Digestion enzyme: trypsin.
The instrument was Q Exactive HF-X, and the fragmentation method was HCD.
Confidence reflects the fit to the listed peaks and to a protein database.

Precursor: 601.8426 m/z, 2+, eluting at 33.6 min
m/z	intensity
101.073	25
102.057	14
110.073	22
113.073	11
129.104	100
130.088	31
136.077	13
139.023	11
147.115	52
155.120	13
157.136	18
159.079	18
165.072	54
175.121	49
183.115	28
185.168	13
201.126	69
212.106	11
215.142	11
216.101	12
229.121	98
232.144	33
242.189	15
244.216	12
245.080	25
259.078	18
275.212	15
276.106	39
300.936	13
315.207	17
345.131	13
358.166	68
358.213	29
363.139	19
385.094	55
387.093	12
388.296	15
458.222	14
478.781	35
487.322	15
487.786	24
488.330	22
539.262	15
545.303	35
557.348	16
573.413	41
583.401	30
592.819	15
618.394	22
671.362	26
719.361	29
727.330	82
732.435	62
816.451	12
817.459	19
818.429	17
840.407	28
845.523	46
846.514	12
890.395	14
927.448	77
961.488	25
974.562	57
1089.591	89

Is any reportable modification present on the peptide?
None to report.

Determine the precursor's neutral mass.
Multiplying (m/z − 1.00728) by 2 gives a neutral mass of 1201.671 Da.

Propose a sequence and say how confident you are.
IDELNTELKK - secure

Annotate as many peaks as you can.
147.115 = y(1); 275.212 = y(2); 388.296 = y(3); 618.394 = y(5); 732.435 = y(6); 845.523 = y(7); 974.562 = y(8); 487.786 = y(8)(2+); 1089.591 = y(9); 545.303 = y(9)(2+); 229.121 = b(2); 358.166 = b(3); 129.104 = y(1)-18; 130.088 = y(1)-17; 478.781 = y(8)-18(2+); 201.126 = a(2); 102.057 = imm. E

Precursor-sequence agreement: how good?
theoretical_mz=601.8350; error=+12.7 ppm.

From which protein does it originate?
Serine acetyltransferase (cysE, A0A1D2KCX0, Brochothrix thermosphacta), residues 188 to 197.